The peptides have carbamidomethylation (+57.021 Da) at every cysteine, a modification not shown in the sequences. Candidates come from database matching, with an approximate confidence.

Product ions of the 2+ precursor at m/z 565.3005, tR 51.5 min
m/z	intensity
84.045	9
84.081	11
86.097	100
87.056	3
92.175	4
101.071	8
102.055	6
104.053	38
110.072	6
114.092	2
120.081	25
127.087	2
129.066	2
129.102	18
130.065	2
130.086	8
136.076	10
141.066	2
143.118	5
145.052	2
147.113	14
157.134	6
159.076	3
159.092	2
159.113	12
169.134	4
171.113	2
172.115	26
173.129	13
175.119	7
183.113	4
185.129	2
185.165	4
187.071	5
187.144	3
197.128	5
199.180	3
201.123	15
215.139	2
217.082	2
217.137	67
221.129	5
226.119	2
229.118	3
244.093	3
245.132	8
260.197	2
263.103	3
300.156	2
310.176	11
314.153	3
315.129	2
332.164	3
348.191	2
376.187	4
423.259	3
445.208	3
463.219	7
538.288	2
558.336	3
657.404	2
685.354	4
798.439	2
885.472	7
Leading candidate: MLSIFDIYK (strong, 95%)
Mods: none
Monoisotopic mass: 1128.5889 Da
Mass error: -2.2 ppm
Share of listed intensity explained: 70%
Bond coverage: 7 of 8
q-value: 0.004
Protein match: L-serine dehydratase (sdaA, B6EPW8)
Position in protein: 3-11
Precursor neutral mass: 1128.586 Da
Order taken from the database: M1-L2
Annotation:
ion	m/z
y1+	147.113
y2+	310.176
y3+	423.259
y4+	538.288
y5+	685.354
y6+	798.439
y7+	885.472
b2+	245.132
b3+	332.164
y1-H2O+	129.102
y1-NH3+	130.086
b3-H2O+	314.153
a2+	217.137
int LS-CO	173.129
int LS-H2O	183.113
int LS	201.123
int DI	229.118
int FD	263.103
int SIF	348.191
int IFD	376.187
int SIFD	463.219
imm. K-NH3	84.081
imm. L/I	86.097
imm. M	104.053
imm. F	120.081
imm. Y	136.076

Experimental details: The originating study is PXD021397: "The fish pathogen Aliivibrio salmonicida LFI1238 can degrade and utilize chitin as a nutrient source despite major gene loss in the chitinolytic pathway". The sample comes from Aliivibrio salmonicida LFI1238. The proteins had been digested by trypsin. Run on Q Exactive, fragmented with HCD.